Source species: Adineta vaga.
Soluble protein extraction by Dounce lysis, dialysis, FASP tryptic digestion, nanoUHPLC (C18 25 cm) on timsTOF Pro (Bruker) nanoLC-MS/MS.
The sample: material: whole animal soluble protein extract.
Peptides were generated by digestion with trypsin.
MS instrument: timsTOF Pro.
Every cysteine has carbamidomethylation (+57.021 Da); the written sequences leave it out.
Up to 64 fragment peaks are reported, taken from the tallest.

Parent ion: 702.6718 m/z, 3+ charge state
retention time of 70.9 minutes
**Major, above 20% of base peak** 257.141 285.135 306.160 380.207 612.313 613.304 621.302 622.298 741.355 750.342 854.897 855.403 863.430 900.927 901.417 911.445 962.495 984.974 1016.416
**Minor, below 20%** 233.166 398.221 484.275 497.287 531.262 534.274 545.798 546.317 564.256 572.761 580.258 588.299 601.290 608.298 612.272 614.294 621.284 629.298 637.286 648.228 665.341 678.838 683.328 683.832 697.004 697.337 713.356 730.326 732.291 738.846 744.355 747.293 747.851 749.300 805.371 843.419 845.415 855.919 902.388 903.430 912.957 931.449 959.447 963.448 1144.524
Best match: HFIVDECDKVLESLDMR
Confidence: very high
Competing matches: -
PTMs: only the fixed ones; Explained intensity: 78%; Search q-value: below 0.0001
Fragment ions: {"y2": 306.16, "y4": 534.27, "y5": 621.30, "y6": 750.34, "y7": 863.43, "y8": 962.50, "y9++": 545.80, "y11++": 683.33, "y12++": 747.85, "y13++": 805.37, "y14++": 854.90, "y15++": 911.45, "y16++": 984.97, "b2": 285.14, "b3": 398.22, "b4": 497.29, "b5": 612.31, "b6": 741.36, "b8": 1016.42, "b9": 1144.52, "b9++": 572.76, "b10++": 622.30, "b11++": 678.84, "b14++": 843.42, "b15++": 900.93, "y7-H2O": 845.42, "y12-H2O++": 738.85, "b3-H2O": 380.21, "b9-NH3++": 564.26, "a2": 257.14, "precursor-NH3+++": 697.00, "y11++ M+1": 683.83, "y14++ M+1": 855.40}